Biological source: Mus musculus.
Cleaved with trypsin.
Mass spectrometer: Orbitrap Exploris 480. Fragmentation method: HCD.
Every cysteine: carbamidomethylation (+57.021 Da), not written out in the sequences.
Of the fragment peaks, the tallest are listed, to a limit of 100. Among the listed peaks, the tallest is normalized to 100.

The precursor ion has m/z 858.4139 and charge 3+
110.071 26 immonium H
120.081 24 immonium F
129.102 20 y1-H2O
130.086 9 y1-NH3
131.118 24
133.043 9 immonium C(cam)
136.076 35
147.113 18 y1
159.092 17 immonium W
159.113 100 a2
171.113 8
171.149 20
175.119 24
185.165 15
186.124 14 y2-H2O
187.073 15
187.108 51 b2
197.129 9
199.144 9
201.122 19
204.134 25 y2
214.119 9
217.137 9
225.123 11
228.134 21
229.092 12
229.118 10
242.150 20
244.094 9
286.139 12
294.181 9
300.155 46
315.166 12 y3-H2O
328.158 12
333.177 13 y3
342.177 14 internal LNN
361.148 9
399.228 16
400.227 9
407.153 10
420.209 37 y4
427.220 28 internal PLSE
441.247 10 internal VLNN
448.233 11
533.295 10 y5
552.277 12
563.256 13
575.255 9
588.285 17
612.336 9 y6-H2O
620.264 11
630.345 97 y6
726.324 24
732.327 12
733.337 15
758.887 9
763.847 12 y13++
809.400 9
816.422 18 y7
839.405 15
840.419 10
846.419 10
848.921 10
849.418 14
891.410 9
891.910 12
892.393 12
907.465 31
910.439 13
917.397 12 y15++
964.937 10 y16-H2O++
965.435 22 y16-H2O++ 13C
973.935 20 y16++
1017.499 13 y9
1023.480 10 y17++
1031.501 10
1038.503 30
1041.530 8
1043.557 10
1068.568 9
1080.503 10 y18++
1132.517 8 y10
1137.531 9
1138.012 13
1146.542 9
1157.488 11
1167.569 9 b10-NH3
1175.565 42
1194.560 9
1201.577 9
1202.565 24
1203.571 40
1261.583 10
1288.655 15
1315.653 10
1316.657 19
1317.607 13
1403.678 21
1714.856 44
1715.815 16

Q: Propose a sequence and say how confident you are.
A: SVLNNVIFCHQEDSNWPLSEGK (prob. 0.90)

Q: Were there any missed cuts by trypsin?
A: None present.